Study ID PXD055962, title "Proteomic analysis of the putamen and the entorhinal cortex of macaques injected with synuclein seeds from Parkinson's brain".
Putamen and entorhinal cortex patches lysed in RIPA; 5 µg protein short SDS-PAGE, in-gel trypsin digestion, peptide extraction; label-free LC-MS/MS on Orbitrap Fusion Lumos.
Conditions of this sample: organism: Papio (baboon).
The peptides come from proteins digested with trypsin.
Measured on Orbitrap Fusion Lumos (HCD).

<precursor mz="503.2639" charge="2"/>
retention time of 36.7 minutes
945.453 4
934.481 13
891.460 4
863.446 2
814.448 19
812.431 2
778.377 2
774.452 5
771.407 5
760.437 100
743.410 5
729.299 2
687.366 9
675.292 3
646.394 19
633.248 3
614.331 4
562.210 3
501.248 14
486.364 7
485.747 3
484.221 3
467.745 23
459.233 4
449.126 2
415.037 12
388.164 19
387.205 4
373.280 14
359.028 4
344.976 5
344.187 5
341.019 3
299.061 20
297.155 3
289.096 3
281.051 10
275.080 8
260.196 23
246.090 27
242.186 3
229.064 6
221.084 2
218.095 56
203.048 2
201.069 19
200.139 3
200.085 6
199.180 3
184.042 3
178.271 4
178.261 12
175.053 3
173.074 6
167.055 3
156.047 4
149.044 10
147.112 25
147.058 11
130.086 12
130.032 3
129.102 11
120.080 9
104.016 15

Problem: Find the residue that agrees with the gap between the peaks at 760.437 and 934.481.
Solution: The interval measures 174.044 and matches cysteine (C) with propionamide, residue mass 174.046.

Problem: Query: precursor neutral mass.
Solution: Neutral mass = 2 × (m/z − 1.00728) = 1004.513 Da.

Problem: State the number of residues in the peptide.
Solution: A total of 8 residues.

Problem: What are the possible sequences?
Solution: AC(pam)NC(cam)LLLK, probability 90%

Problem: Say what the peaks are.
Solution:
  760.437 y6
  218.095 a2
  246.090 b2
  147.112 y1
  260.196 y2
  467.745 y7 2+
  646.394 y5
  388.164 NC(cam)L internal
  501.248 NC(cam)LL internal
  373.280 y3
  934.481 y7
  130.086 y1-NH3
  129.102 y1-H2O
  275.080 NC(cam) internal
  486.364 y4
  743.410 y6-NH3
  459.233 y7-NH3 2+
  387.205 C(cam)LL internal
  289.096 C(pam)N internal
  633.248 b5
  242.186 y2-H2O
  562.210 C(pam)NC(cam)L internal
  449.126 C(pam)NC(cam) internal
  729.299 b6-NH3

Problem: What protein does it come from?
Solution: Beta-enolase (ENO3, A0A096P2I8, Papio anubis), residues 336 to 343; number of other genes with the same peptide: 1.

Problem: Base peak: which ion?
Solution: The m/z 760.437 peak is y6, meaning the last 6 residues (NCLLLK), charge 1+.